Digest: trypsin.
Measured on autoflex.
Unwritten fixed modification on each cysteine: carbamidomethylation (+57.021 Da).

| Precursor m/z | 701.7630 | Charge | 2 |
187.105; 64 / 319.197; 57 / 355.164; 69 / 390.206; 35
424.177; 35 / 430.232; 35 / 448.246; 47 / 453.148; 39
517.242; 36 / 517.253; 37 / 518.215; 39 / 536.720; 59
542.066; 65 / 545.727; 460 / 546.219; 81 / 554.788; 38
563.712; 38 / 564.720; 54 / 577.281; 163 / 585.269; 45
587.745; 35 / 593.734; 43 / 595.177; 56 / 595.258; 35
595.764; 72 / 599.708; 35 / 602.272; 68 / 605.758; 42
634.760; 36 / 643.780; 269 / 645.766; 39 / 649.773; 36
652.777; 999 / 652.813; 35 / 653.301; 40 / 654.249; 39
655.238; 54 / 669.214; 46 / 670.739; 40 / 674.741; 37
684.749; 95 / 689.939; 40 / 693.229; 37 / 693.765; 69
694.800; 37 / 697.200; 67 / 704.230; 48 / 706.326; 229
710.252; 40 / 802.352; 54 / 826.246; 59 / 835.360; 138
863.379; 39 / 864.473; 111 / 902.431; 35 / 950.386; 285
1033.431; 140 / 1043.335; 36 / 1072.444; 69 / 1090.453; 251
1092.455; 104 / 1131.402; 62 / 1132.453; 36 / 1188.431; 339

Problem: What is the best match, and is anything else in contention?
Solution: DVGT(+79.97)DEEEETAK
Reliability: 99%
Runners-up: none

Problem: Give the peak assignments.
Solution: 652.777 p-98(2+); 545.727 y10-98(2+); 1188.431 y10; 950.386 y8; 1090.453 y10-98; 706.326 y6; 577.281 y5; 1033.431 y9-98; 835.360 y7; 355.164 b4-98; 697.200 b6; 187.105 a2; 1131.402 y9; 826.246 b7; 319.197 y3; 448.246 y4; 669.214 a6; 430.232 y4-18; 595.258 y11-98(2+)

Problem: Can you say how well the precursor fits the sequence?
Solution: Calculated m/z: 701.7665; error: -5.0 ppm.

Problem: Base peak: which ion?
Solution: The peak at m/z 652.777 comes from p-98(2+), that is, the whole peptide after loss of phosphoric acid.

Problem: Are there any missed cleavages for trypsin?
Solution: No missed sites.

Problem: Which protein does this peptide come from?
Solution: Endoplasmin (HSP90B1, P14625), residues 783 to 794.